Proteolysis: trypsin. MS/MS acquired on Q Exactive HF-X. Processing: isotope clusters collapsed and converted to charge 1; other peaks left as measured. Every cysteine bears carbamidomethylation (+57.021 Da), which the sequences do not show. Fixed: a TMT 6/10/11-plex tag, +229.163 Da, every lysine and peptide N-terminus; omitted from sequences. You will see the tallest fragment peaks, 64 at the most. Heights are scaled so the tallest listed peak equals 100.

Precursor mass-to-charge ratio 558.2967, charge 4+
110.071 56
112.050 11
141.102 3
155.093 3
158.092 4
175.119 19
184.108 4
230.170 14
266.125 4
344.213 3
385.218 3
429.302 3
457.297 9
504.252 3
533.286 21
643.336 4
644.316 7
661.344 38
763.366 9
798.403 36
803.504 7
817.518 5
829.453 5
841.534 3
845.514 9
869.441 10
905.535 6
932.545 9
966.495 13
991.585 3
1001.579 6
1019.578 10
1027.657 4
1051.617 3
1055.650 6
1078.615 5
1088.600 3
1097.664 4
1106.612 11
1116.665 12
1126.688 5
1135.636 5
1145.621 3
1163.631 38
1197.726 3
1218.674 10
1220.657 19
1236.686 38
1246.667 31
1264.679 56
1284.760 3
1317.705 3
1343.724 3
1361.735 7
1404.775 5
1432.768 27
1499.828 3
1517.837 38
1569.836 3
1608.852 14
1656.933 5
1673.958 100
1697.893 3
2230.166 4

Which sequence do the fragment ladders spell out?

The precursor has m/z 558.2967 and charge 4+, which gives a neutral mass of 2229.158 Da.

From a start of water plus a proton (19.018), the y ions read from the C-terminal end:
y1 175.119: +156.101 = R
y? 533.286: +358.167 = unidentified residues
y? 661.344: +128.058 = Q
y? 798.403: +137.059 = H
y? 869.441: +71.038 = A
y? 966.495: +97.054 = P
Mass difference, last y ion to MH+: 1263.67 = unidentified residues

In the b series, reading runs from the N-terminus and begins at a proton (1.007):
b? 803.504: +802.497 = unidentified residues
b? 932.545: +129.041 = E
b? 1019.578: +87.033 = S
b? 1106.612: +87.034 = S
b? 1163.631: +57.019 = G
b? 1264.679: +101.048 = T
b? 1361.735: +97.056 = P
b? 1432.768: +71.033 = A
b? 1569.836: +137.068 = H
b? 1697.893: +128.057 = Q

Partial sequence: <gap 802.497>ESSGTPAHQ<gap 358.167>R.

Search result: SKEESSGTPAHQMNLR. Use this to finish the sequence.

802.497: (+229.16)-SK(+229.16)E, 802.495 by calculation
358.167: MNL, 358.167 by calculation
The peptide's calculated mass is 2229.158 Da.

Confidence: firm
Ion assignments:
mz,ion
1264.679,b8
110.071,imm(H)
1163.631,b7
1236.686,a8
661.344,y5
798.403,y6
1246.667,b8-H2O
1432.768,b10
533.286,y4
175.119,y1
230.170,tag ion
966.495,y8
1106.612,b6
1019.578,b5
869.441,y7
932.545,b4
803.504,b3
1361.735,b9
644.316,y5-NH3
1404.775,a10
1078.615,a6
1135.636,a7
158.092,y1-NH3
2230.166,precursor
266.125,int HQ
1569.836,b11
1343.724,b9-H2O
1697.893,b12
1145.621,b7-H2O
385.218,y3-NH3
991.585,a5
1088.600,b6-H2O